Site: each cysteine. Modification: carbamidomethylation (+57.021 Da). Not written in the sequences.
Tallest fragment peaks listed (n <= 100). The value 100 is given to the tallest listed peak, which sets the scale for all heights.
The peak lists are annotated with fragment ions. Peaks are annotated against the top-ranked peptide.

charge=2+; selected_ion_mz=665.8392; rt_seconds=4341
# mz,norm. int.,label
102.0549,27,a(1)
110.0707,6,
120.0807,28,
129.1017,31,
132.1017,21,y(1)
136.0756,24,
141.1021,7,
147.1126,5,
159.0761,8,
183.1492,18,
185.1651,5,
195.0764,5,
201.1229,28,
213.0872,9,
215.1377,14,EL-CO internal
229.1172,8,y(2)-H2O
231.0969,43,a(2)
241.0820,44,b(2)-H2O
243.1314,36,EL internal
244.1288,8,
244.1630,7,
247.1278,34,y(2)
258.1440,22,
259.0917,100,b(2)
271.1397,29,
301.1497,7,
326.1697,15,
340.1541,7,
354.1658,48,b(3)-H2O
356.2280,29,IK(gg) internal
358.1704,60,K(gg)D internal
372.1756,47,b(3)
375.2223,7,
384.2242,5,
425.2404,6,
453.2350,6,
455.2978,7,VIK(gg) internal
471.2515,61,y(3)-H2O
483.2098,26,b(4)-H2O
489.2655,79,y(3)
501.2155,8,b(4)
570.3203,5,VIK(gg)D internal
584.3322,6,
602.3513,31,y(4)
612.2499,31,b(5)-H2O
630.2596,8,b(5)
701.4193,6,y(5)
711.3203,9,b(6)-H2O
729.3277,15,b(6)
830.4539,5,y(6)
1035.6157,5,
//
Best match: EELEEVIK(gg)DI
Posterior probability: 99%
Lower-ranked matches: -
PTMs: a diglycine remnant of ubiquitin on K8
Molecular formula: C57H95N13O23
Calculated monoisotopic mass: 1329.6664 Da
Explained intensity: 73%
Bond coverage: 8 of 9
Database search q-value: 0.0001
Protein: Proteasome subunit alpha type-5 (Psma5, Q9Z2U1)
Precursor neutral mass: 1329.664 Da
Residues whose order the peaks leave open: none

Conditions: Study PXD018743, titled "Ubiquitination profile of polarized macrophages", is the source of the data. Species of origin: Mus musculus. Recorded for this sample: material: macrophages; treatment: vehicle (PBS); extract: K-ε-GG ubiquitin remnant peptide enrichment. The proteins had been digested by trypsin. These are HCD spectra acquired on Q Exactive.